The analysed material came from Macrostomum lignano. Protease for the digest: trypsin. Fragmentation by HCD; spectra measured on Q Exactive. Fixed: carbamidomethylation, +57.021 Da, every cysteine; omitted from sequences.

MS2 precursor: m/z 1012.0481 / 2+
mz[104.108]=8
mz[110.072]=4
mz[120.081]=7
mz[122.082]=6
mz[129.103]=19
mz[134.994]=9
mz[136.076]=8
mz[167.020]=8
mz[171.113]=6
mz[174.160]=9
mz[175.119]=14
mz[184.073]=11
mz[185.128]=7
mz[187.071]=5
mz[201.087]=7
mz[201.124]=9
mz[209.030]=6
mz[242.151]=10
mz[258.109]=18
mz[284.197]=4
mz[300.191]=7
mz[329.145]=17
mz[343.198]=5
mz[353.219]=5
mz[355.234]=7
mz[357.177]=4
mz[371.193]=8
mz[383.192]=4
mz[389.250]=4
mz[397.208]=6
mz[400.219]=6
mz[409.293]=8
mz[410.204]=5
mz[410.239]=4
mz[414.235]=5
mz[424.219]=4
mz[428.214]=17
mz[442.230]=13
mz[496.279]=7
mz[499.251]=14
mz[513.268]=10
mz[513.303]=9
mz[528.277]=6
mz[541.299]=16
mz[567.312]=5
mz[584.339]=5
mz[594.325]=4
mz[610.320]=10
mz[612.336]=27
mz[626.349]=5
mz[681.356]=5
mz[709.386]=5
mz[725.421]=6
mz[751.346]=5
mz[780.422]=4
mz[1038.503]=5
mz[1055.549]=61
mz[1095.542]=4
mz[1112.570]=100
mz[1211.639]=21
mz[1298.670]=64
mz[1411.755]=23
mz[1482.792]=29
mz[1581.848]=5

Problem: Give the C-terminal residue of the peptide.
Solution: That is arginine (R).

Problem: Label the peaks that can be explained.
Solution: y10 = 1112.570, y12 = 1298.670, y9 = 1055.549, y14 = 1482.792, b7 = 612.336, y13 = 1411.755, y11 = 1211.639, internal-QE = 258.109, internal-AGEA = 329.145, b6 = 541.299, y1 = 175.119, b5 = 442.230, b3 = 242.151, a6 = 513.303, internal-IS = 201.124, b4 = 371.193, internal-ISV = 300.191, internal-EA = 201.087, internal-AVAI = 355.234, b2 = 185.128, b8 = 725.421, internal-AV = 171.113, y15 = 1581.848, internal-PPQS = 410.204, internal-GE = 187.071, a5 = 414.235, a4 = 343.198, a7 = 584.339, b7-H2O = 594.325, y3 = 389.250, internal-VAI = 284.197, y10-NH3 = 1095.542, b5-H2O = 424.219, internal-GEAV = 357.177

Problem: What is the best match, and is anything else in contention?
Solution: LAGEAVAISVGPPQSQETLR
Est. probability: 99%